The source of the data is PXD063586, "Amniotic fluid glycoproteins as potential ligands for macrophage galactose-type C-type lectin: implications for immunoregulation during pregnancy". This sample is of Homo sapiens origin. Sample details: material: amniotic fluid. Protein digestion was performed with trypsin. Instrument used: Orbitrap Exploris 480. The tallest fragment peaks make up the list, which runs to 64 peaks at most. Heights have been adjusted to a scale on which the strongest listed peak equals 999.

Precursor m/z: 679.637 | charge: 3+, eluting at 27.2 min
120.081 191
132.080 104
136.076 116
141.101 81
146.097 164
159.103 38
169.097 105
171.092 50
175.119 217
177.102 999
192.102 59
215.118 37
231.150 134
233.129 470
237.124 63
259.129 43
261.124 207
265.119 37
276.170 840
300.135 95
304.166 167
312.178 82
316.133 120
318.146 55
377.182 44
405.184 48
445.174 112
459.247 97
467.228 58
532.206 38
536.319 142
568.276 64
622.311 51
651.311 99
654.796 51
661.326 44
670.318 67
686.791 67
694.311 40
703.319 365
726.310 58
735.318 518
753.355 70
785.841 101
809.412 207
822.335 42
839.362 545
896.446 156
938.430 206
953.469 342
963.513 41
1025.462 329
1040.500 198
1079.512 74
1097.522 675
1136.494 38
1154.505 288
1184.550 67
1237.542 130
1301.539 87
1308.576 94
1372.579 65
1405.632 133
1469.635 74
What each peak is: 120.081: Imm-F, 136.076: Imm-Y, 141.101: PA-CO internal, 169.097: PA internal, 175.119: y1, 177.102: a1, 237.124: YT-CO internal, 265.119: YT internal, 276.170: a2, 304.166: b2, 312.178: y2, 316.133: PAM(ox) internal, 445.174: PAM(ox)E internal, 459.247: y3, 467.228: b3, 532.206: PAM(ox)ES internal, 568.276: b4, 622.311: y4, 654.796: y11-CH4SO²⁺, 686.791: y11²⁺, 703.319: y12-CH4SO²⁺, 726.310: y12-H2O²⁺, 735.318: y12²⁺, 785.841: y13²⁺, 822.335: y6-NH3, 839.362: y6, 938.430: y7, 1025.462: y8, 1136.494: y9-H2O, 1154.505: y9, 1237.542: y10-CH4SO, 1301.539: y10, 1308.576: y11-CH4SO, 1372.579: y11, 1405.632: y12-CH4SO, 1469.635: y12
What it could be:
* (cam)-FVYTPAM(ox)ESVC(cam)GYFHR - 65%